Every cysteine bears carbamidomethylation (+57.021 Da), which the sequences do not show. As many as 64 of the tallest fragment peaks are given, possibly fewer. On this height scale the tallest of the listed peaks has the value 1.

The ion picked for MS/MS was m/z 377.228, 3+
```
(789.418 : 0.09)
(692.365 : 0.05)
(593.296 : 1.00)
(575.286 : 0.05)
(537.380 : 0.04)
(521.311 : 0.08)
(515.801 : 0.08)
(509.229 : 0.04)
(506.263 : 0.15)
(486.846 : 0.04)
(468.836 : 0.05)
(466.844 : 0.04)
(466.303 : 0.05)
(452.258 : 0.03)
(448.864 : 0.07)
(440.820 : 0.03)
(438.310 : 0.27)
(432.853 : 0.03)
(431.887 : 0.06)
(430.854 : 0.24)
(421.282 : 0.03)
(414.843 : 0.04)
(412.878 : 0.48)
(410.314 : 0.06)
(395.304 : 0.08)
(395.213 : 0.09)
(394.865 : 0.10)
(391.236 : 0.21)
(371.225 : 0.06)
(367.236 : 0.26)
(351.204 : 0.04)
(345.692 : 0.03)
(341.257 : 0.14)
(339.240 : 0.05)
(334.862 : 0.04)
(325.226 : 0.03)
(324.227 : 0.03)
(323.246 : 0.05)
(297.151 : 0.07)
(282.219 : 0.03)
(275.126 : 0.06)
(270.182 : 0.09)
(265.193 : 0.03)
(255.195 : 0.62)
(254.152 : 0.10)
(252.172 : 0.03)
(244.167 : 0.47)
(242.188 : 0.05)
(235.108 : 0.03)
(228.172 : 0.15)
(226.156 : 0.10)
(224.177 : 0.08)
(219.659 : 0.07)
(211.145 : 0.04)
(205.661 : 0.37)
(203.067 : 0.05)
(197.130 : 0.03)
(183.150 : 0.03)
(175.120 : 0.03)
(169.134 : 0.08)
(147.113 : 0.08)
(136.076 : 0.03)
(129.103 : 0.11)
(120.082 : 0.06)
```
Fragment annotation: 120.082: Imm-F | 129.103: y1-H2O | 147.113: y1 | 169.134: PV-CO internal | 197.130: PV internal | 203.067: SD internal | 211.145: b2-NH3 | 219.659: b4^2 | 226.156: y2-H2O | 228.172: b2 | 242.188: KI internal | 244.167: y2 | 297.151: y5^2 | 323.246: b3-H2O | 324.227: b3-NH3 | 339.240: KIP internal | 341.257: b3 | 371.225: precursor-H2O^3 | 391.236: y3 | 395.213: y7^2 | 410.314: a4 | 421.282: b4-NH3 | 438.310: b4 | 506.263: y4 | 515.801: y9^2 | 537.380: b5 | 575.286: y5-H2O | 593.296: y5 | 692.365: y6 | 789.418: y7
Suggested sequence: VKIPVSDFPK
How sure: 99%
Runners-up: none
Formula: C54H88N12O14 | Intensity explained: 53% | Cleavages seen: 9 of 9 | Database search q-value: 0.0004 | Observed mass: 1128.662 Da | Order taken from the database: none

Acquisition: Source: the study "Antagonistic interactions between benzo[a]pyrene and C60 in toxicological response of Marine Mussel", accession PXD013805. Biological source: Mytilus galloprovincialis. Marine mussels were exposed for 3 days to benzo[a]pyrene, fullerene (nC60) or mixtures of benzo[a]pyrene with 1 mg/L nC60, against a DMSO vehicle control, to study the interaction of the two contaminants. Label-free shotgun proteomics of digestive gland tissue (3 pooled mussels per replicate) was used alongside DNA damage biomarkers and chemical uptake measurements. Digestive gland homogenised in RIPA buffer; 100 µg protein digested by FASP with trypsin, STAGE-tip cleanup; nano RSLC separation, positive ESI on Orbitrap Velos Pro, data-dependent top-10 CID, label-free. Sample details: material: digestive gland. Digestion was done with trypsin. The data come from LTQ Orbitrap Velos.